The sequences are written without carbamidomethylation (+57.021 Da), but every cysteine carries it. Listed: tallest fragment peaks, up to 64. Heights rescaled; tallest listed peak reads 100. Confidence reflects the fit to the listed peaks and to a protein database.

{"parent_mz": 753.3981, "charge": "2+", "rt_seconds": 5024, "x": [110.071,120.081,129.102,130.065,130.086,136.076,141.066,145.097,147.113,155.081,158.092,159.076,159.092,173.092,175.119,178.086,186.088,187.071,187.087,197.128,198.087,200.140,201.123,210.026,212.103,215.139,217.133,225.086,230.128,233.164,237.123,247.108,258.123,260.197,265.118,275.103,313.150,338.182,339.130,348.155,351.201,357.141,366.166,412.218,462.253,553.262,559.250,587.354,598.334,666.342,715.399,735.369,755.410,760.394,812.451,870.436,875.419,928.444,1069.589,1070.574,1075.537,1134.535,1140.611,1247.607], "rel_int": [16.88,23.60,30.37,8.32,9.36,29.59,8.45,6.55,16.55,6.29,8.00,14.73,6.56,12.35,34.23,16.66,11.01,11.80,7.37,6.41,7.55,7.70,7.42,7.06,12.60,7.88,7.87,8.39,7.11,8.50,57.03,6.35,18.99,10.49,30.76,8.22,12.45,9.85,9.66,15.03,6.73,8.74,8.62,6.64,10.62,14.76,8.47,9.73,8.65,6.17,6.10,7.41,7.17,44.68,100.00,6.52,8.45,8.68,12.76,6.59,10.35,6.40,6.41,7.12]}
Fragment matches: y_1 +K at 147.113, y_2 +L at 260.197, y_4 +SD at 462.253, y_7 +GPV at 715.399, y_8 +P at 812.451, y_11 +GTV at 1069.589, b_2 +TY at 265.118, b_3 +T at 366.166, y_1-H2O at 129.102, y_1-NH3 at 130.086, b_2-H2O at 247.108, b_3-H2O at 348.155, a_2 at 237.123, int. VPGP at 351.201, int. PGPVSD at 553.262, Imm-Y at 136.076
Possible sequences:
* TYTAGTVPGPVSDLK, confident, 99%
Modifications: none
Molecular formula: C67H108N16O23
Precursor error: +2.9 ppm
Bonds covered: 8 of 14
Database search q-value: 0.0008
Precursor neutral mass: 1504.782 Da
Residues whose order the peaks leave open: T1-Y2, G5-V7, G9-V11, S12-D13

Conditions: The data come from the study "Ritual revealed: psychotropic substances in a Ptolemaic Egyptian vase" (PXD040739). Sample conditions: material: archaeological vase residue (pulverized pottery); extract: SDS digest with trypsin (S-Trap). Enzymatic digestion was performed using trypsin. Instrument: Q Exactive Plus, HCD.